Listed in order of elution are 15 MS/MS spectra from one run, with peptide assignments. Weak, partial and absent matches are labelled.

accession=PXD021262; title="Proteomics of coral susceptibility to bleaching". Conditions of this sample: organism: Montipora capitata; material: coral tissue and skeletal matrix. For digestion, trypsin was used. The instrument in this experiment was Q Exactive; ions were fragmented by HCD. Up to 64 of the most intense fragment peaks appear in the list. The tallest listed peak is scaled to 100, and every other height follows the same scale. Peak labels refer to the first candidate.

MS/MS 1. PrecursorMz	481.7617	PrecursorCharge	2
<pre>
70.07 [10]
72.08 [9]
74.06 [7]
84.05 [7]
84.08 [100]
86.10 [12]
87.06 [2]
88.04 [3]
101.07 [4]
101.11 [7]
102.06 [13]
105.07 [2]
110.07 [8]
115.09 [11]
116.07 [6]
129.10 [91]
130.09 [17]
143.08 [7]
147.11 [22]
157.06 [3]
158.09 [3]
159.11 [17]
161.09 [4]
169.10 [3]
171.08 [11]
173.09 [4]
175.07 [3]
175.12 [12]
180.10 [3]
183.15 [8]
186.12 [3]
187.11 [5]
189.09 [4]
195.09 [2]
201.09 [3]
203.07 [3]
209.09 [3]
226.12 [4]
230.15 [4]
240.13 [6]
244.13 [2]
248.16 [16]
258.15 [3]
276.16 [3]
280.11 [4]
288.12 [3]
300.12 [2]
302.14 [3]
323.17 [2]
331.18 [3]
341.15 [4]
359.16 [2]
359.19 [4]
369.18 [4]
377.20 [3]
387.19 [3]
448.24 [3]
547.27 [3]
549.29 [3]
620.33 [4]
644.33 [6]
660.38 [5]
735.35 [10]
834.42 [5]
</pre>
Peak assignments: imm V 72.08, imm T 74.06, imm E-18 84.05, imm K-17 84.08, imm D 88.04, a1 101.11, imm E 102.06, y1-18 129.10, y1-17 130.09, y1 147.11, y2-18 230.15, y2 248.16, b5(2+) 258.15, y3-18 359.19, y3 377.20, y4 448.24, y5 549.29, y6 620.33, y7 735.35, y8 834.42
Best candidate: KVDATAETK
Certainty: very strong, 99%
Calculated monoisotopic mass: 961.5080 Da | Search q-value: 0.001 | Residues the ladder does not order: none

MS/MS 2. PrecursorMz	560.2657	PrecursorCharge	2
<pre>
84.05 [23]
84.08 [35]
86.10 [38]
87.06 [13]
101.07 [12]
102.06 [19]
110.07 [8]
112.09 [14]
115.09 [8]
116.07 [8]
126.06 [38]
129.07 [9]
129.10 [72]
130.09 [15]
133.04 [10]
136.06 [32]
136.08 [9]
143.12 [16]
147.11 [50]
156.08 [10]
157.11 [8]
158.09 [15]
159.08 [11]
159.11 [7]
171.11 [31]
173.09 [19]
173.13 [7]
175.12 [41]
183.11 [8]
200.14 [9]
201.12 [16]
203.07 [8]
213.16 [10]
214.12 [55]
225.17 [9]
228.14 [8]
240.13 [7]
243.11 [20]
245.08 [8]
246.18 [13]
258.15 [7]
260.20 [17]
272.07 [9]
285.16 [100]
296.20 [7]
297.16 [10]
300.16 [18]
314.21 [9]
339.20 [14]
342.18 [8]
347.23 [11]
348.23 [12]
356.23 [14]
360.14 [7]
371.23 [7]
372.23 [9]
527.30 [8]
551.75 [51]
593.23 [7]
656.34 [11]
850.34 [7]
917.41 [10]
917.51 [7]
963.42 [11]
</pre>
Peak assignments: imm E-18 84.05, imm L/I 86.10, imm Q 101.07, imm E 102.06, imm R-17 112.09, imm C(cam) 133.04, y1-18 157.11, y1-17 158.09, y1 175.12, b4 527.30, p-17(2+) 551.75, y4 593.23, b5 656.34, y6 850.34, y7 963.42
Best candidate: RLQEEC[Carbamidomethyl]ER
Certainty: moderate, 80%
Close rivals: something else - very weak, 20%

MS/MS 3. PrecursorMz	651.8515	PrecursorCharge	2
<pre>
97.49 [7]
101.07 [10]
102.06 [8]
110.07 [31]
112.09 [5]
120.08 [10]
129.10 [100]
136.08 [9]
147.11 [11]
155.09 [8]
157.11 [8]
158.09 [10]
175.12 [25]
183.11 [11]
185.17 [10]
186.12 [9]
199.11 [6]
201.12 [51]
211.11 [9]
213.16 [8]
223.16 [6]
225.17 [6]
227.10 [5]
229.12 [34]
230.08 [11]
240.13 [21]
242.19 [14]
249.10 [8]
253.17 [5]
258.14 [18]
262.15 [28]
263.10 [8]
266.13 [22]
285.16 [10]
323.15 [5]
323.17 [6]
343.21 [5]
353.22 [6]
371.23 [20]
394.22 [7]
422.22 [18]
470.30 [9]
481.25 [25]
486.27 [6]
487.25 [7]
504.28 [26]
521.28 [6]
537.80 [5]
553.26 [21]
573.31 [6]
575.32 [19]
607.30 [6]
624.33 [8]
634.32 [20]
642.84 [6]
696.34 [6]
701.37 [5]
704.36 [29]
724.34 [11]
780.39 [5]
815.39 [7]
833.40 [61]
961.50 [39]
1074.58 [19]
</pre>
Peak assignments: a1 102.06, imm R-17 112.09, y1-18 157.11, y1-17 158.09, y1 175.12, int. VI-28 185.17, a2 201.12, b2-18 211.11, int. VI 213.16, b2 229.12, int. KE-18 240.13, int. IK 242.19, int. KE 258.14, y2 262.15, int. IKE-18 353.22, int. IKE 371.23, b4 470.30, y8(2+) 481.25, y4-18 486.27, y4-17 487.25, y4 504.28, y9(2+) 537.80, y5 575.32, p-18(2+) 642.84, y6 704.36, y7-18 815.39, y7 833.40, y8 961.50, y9 1074.58
Best candidate: EVIKEEAVE[Methyl]SR
Certainty: strong, 90%
Calculated monoisotopic mass: 1301.6827 Da | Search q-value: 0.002 | Residues the ladder does not order: E1-V2, V8-E9

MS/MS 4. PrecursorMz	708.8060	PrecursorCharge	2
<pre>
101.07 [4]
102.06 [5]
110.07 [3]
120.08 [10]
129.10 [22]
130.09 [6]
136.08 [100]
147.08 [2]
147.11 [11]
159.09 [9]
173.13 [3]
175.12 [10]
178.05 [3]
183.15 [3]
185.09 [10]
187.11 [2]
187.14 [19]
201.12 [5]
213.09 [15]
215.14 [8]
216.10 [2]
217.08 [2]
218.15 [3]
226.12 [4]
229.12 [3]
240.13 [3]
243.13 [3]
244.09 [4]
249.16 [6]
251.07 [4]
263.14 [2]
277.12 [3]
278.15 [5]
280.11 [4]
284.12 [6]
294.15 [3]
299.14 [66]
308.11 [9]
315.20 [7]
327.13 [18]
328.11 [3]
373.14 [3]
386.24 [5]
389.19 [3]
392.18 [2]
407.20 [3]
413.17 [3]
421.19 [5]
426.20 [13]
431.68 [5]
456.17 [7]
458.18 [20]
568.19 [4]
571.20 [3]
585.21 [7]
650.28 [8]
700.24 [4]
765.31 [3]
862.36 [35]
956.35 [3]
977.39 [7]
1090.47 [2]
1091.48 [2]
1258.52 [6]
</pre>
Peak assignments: imm E 102.06, y1-18 129.10, y1-17 130.09, imm Y 136.08, y1 147.11, int. DP-28 185.09, int. ID-28 201.12, int. DP 213.09, int. NE-28 216.10, int. ID 229.12, int. NE 244.09, y2 278.15, a2 299.14, b2 327.13, int. DPD 328.11, int. NEE 373.14, y3-18 389.19, int. YID 392.18, y3 407.20, y7(2+) 431.68, int. PDNE 456.17, int. PDNEE 585.21, y5 650.28, y6 765.31, y7 862.36, y8 977.39, y9 1090.47, y9 iso1 1091.48
Best candidate: YYIDPDNEEMK
Certainty: very strong, 99%
Calculated monoisotopic mass: 1415.5915 Da | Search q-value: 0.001 | Residues the ladder does not order: N7-E8

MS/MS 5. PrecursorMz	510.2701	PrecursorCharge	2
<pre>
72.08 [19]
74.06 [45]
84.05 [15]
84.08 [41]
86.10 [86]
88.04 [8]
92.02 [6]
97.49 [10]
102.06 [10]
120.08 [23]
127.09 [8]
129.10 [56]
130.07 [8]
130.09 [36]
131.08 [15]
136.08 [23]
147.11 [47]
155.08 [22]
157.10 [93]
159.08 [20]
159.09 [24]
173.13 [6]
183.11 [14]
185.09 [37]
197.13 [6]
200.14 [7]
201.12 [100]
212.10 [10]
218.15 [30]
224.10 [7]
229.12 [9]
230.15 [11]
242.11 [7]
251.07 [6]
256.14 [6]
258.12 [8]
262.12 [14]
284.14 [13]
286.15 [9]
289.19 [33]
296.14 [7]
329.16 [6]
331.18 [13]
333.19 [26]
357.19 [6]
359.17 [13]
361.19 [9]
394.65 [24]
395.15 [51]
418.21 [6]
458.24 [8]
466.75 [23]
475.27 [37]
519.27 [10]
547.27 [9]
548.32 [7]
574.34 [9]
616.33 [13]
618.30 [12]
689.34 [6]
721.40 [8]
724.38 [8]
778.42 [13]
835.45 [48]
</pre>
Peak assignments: imm V 72.08, imm K-17 84.08, imm F 120.08, y1-18 129.10, y1-17 130.09, y1 147.11, a2 157.10, imm W 159.09, b2 185.09, y2-18 200.14, y2-17 201.12, y2 218.15, b3-18 224.10, b3 242.11, int. WA 258.12, int. GGF 262.12, int. VW 286.15, y3 289.19, int. WAA 329.16, int. VWA 357.19, int. GGFV 361.19, y4-17 458.24, y4 475.27, y5 574.34, y6 721.40, y7 778.42, y8 835.45
Best candidate: AP[Oxidation]GGFVWAAK
Certainty: weak, 50%
Close rivals: something else - weak, 50%

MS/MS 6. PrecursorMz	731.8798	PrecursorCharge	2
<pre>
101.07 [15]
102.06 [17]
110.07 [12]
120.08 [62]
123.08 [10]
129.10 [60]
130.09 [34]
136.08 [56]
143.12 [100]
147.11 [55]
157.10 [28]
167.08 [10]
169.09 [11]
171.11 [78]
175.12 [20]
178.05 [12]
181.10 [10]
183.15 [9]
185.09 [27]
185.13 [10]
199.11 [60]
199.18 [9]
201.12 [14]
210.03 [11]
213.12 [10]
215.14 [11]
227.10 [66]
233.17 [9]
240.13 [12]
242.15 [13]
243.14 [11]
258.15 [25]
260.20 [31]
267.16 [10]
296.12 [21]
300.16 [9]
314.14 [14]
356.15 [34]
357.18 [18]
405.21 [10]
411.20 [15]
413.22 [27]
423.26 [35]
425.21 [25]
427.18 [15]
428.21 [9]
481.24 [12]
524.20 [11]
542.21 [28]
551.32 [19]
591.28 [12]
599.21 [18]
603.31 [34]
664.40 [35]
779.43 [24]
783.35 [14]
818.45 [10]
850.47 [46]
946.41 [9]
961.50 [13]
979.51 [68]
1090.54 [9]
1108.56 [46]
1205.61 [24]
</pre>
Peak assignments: no assignments
Best candidate: not identified

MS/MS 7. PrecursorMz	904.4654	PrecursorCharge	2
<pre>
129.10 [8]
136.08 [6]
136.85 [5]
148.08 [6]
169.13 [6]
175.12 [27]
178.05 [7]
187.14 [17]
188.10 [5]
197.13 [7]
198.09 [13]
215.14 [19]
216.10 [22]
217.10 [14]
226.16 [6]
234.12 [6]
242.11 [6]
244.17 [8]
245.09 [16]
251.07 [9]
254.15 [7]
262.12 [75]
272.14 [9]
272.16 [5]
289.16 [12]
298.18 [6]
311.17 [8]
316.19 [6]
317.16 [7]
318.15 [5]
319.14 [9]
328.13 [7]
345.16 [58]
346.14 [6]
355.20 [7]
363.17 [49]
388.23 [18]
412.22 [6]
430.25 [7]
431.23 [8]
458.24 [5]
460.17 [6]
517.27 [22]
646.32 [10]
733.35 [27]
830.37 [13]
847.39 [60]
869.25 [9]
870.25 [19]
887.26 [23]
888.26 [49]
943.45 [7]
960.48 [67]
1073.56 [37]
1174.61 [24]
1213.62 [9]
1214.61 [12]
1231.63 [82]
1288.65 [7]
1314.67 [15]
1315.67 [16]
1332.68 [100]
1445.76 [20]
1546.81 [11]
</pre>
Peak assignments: no assignments
Best candidate: not identified

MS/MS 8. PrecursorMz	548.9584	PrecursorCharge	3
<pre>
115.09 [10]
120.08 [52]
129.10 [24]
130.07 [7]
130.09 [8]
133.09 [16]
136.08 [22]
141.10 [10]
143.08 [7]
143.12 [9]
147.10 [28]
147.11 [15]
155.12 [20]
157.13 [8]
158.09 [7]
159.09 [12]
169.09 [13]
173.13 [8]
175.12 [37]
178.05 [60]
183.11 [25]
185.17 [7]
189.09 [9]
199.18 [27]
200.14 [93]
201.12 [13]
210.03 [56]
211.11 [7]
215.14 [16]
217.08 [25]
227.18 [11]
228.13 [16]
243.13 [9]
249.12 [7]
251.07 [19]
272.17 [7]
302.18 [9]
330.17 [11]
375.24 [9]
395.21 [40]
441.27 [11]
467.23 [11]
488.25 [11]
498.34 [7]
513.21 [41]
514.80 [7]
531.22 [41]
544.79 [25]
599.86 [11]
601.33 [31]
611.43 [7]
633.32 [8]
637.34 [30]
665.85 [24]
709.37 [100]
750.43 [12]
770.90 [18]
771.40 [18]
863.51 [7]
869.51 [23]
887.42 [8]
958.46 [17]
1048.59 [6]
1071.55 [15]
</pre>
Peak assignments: y1-17 158.09, y1 175.12, a2 200.14, b2-17 211.11, b2 228.13, int. LSE 330.17, y6(2+) 395.21, y8(2+) 488.25, y9(2+) 544.79, y10(2+) 601.33, y5 633.32, y11(2+) 665.85, y12(2+) 709.37, y7-17 887.42, y8-17 958.46, y9-17 1071.55
Best candidate: NLSEILADREE[Methyl]VSR
Certainty: very weak, 30%
Close rivals: NLSEILADRE[Methyl]EVSR - very weak, 30%; something else - weak, 40%
The fragments leave the site open.

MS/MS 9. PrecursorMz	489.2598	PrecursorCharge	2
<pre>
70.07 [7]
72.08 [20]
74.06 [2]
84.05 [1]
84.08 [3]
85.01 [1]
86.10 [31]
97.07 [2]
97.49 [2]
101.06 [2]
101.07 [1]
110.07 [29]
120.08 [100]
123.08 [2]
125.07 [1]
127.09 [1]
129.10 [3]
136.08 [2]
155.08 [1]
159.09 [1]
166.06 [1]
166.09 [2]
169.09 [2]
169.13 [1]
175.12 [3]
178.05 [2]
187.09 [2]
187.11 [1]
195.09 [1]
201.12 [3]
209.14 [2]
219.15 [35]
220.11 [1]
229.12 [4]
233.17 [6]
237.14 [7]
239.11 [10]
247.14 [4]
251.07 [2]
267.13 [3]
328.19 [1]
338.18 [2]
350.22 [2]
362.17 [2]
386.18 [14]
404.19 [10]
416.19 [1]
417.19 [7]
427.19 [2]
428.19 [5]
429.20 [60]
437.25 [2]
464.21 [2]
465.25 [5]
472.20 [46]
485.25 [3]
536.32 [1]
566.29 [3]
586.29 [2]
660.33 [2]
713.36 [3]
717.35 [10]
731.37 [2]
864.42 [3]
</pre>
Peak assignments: imm P 70.07, imm V 72.08, imm L/I 86.10, imm F 120.08, imm W 159.09, y1 175.12, a2 233.17, y3 464.21, y5 660.33, y6 717.35, y7 864.42
Best candidate: IFGPVWCR
Certainty: weak, 40%
Close rivals: something else - weak, 60%

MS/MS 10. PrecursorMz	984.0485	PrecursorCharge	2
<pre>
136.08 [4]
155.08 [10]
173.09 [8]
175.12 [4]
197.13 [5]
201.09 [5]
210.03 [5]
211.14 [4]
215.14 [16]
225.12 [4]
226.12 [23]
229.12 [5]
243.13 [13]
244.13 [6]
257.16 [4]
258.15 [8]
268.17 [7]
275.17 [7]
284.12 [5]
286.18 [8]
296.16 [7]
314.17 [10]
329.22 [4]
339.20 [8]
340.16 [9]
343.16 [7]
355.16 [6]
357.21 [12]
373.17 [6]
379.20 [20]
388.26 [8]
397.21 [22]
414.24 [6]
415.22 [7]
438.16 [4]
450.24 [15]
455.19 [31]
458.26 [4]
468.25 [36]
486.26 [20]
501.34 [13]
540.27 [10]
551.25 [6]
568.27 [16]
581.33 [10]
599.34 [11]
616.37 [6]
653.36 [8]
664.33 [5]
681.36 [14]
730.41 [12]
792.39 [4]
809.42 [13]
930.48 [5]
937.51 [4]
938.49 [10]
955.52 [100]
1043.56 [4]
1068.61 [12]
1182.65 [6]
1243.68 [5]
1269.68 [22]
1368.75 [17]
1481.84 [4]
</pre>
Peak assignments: no assignments
Best candidate: not identified

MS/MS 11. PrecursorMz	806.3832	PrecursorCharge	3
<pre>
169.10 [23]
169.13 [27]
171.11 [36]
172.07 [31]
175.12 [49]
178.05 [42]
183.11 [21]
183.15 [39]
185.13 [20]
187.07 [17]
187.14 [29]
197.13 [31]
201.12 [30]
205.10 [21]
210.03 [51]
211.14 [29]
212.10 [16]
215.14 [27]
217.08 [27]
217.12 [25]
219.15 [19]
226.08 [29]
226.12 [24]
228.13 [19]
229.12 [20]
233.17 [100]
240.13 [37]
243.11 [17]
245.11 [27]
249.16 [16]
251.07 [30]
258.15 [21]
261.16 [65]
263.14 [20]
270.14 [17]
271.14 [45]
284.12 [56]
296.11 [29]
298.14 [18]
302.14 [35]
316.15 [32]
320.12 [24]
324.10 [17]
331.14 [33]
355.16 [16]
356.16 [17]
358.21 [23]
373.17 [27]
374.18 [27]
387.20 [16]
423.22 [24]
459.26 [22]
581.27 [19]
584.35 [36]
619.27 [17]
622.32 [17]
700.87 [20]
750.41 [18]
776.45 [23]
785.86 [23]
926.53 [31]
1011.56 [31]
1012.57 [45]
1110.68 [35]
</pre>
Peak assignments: a2 233.17, y2-18 258.15, b2 261.16, y3 423.22, y5 622.32, y6 750.41, y13(2+) 785.86
Best candidate: LFVGNVSESC[Carbamidomethyl]TEDDLKQAFEK selected as M+1
Certainty: weak, 50%
Close rivals: LFVGN[Deamidated]VSESC[Carbamidomethyl]TEDDLKQAFEK - very weak, 35%; something else - very weak, 15%
A deamidated peptide is hard to tell from a heavier isotope of the unmodified one.

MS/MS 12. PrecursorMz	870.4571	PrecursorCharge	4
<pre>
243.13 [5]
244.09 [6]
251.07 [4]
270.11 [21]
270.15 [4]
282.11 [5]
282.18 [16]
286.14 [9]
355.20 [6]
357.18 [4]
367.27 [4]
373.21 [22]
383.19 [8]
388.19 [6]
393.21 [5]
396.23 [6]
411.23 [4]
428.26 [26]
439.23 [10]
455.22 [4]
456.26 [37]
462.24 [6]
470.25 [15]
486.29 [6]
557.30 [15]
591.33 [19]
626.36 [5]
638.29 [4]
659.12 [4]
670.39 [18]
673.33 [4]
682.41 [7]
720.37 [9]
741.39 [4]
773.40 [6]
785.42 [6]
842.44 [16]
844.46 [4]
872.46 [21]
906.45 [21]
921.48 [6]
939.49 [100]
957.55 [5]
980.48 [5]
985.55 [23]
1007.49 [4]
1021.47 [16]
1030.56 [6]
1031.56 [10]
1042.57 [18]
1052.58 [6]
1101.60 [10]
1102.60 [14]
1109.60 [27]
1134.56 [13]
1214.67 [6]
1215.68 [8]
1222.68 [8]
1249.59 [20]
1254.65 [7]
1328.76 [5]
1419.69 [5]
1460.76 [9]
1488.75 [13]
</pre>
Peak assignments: int. GPD 270.11, int. PAT 270.15, int. GDL 286.14, int. LGPD 383.19, y7(2+) 393.21, y4-17 439.23, int. PATGQ 455.22, y4 456.26, y9(2+) 470.25, y5 557.30, y6 670.39, b6 773.40, y7 785.42, y8 842.44, a7 844.46, b7 872.46, y9-18 921.48, y9 939.49, a8 957.55, b8 985.55, b9 1042.57, y10 1052.58, y11 1109.60, y12 1222.68, b11 1254.65, a13 1460.76, b13 1488.75
Best candidate: YNRD[Methyl]PLVLGPDSFPATGQGSGLLGLPGDLTPPSR
Certainty: very weak, 30%
Close rivals: YNR[Methyl]DPLVLGPDSFPATGQGSGLLGLPGDLTPPSR - very weak, 10%; something else - weak, 60%
The fragments leave the site open.

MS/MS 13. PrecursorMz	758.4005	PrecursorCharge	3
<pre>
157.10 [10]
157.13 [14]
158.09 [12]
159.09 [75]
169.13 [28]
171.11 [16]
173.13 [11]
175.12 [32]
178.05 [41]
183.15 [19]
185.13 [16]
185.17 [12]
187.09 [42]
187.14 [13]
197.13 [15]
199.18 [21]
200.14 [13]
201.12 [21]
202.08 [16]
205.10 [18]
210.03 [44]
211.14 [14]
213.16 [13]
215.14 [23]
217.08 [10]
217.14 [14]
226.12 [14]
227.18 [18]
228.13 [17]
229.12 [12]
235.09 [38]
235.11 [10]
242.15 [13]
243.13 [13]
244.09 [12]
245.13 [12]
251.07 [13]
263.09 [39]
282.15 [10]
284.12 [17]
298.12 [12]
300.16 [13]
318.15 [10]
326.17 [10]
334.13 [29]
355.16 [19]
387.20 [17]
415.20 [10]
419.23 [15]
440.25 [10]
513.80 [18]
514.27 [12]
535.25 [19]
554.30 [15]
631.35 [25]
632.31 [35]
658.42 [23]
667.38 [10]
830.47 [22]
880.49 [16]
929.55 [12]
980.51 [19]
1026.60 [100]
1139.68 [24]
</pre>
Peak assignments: imm W 159.09, a2 235.09, b2 263.09, b3 334.13, y10(2+) 513.80, y6 658.42, y8 830.47, y9 929.55, y10 1026.60, y11 1139.68
Best candidate: MMAVNSSNLWLPVGDGK[Methyl]VNVK
Certainty: very weak, 30%
Close rivals: something else - moderate, 70%

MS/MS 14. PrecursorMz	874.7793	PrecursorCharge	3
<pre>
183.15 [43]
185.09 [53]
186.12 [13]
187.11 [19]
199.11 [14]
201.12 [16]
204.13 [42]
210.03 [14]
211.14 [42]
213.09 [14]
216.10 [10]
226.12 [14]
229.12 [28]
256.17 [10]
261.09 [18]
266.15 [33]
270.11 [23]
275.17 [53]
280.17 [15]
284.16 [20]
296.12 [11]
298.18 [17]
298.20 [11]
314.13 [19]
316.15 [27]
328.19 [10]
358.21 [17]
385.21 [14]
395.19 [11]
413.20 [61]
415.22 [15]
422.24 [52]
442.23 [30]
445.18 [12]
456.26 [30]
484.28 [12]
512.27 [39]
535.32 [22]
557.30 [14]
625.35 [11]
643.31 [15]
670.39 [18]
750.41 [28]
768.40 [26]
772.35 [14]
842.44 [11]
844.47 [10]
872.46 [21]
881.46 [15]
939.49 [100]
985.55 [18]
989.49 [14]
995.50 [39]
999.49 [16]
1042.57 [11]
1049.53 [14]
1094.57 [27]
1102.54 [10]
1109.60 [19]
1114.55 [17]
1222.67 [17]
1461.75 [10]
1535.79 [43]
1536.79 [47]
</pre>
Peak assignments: a2 183.15, y2-18 186.12, y2-17 187.11, y2 204.13, b2 211.14, int. PSV-18 266.15, y3 275.17, b3-18 280.17, int. PSV 284.16, b3 298.18, int. SVE 316.15, int. VEV 328.19, int. PSVE 413.20, int. SVEV 415.22, y4 422.24, int. TPKD 442.23, int. PSVEV 512.27, y5 535.32, b6 625.35, y7 750.41, y8 881.46, y18(2+) 999.49
Best candidate: LPSVEVM[Oxidation]EGTPKDKVN[Deamidated]MSQLFAGK
Certainty: moderate, 70%
Close rivals: LPSVEVMEGTP[Oxidation]KDKVN[Deamidated]MSQLFAGK - very weak, 10%; LPSVEVMEGTPKDKVN[Deamidated]M[Oxidation]SQLFAGK - very weak, 5%; something else - very weak, 15%
The fragments leave the site open.

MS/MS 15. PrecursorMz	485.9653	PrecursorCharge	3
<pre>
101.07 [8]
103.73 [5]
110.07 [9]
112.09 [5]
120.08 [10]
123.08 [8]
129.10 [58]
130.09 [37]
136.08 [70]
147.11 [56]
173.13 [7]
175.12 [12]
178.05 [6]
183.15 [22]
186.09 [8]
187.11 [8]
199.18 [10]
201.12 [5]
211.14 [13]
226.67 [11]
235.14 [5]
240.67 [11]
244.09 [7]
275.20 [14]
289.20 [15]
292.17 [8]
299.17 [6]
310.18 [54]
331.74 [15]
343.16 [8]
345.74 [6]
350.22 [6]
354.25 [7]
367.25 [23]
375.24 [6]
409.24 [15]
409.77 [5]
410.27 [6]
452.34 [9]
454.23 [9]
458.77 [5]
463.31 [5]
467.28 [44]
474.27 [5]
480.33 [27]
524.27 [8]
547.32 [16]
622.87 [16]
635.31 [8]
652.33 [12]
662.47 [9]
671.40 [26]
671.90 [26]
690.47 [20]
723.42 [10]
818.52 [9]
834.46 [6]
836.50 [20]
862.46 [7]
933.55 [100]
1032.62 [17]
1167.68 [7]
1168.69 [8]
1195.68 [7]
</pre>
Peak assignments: imm Q 101.07, imm R-17 112.09, y1-18 129.10, y1-17 130.09, imm Y 136.08, y1 147.11, b3-18(2+) 175.12, a2 183.15, b2 211.14, b4(2+) 240.67, int. QD 244.09, y2-18 292.17, y2 310.18, int. QDV 343.16, b6(2+) 345.74, b3-17 350.22, b3 367.25, y3 409.24, a4 452.34, int. PLQD 454.23, b4-17 463.31, b4 480.33, y4 524.27, y10(2+) 622.87, y5-17 635.31, y5 652.33, a6 662.47, b6 690.47, y7 862.46
Best candidate: PLRLLPLQDVYK selected as M+1
Certainty: strong, 90%
Calculated monoisotopic mass: 1453.8657 Da | Residues the ladder does not order: P1-L2